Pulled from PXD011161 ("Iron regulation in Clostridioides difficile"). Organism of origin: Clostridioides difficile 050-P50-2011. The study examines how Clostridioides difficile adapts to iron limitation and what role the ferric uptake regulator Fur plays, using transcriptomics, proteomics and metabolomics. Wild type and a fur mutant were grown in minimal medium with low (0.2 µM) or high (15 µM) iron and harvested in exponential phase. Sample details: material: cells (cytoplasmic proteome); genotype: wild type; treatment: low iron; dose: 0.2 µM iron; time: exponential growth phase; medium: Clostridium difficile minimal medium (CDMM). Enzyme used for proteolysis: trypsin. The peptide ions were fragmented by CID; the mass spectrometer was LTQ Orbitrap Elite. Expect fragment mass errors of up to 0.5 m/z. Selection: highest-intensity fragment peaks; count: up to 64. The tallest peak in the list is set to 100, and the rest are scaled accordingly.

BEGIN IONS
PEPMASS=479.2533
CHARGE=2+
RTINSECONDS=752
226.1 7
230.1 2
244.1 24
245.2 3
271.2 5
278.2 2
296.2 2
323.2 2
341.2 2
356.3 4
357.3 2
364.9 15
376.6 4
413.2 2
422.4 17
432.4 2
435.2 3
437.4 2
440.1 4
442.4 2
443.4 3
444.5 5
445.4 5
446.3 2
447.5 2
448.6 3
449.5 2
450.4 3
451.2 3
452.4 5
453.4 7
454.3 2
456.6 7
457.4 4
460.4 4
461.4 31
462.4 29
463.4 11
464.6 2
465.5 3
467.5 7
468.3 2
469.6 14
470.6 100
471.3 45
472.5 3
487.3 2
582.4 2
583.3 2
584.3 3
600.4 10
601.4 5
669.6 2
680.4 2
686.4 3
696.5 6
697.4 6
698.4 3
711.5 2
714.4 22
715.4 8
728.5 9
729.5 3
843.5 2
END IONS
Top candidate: NDKENIPK
Probability correct: 0.99
Modified residues: none | Formula: C40H68N12O15 | Mass error: -0.7 ppm | Bonds covered: 6 of 7 | Observed mass: 956.492 Da | Residues whose order the peaks leave open: P7-K8
Interpreted peaks:
244.1,y2+
357.3,y3+
471.3,y4+
600.4,y5+
728.5,y6+
364.9,y6++
422.4,y7++
230.1,b2+
487.3,b4+
714.4,b6+
582.4,y5-H2O+
711.5,y6-NH3+
341.2,b3-NH3+
584.3,b5-NH3+
697.4,b6-NH3+
686.4,a6+
470.6,p-H2O++
698.4,b6-NH3+ iso1
715.4,b6+ iso1
729.5,y6+ iso1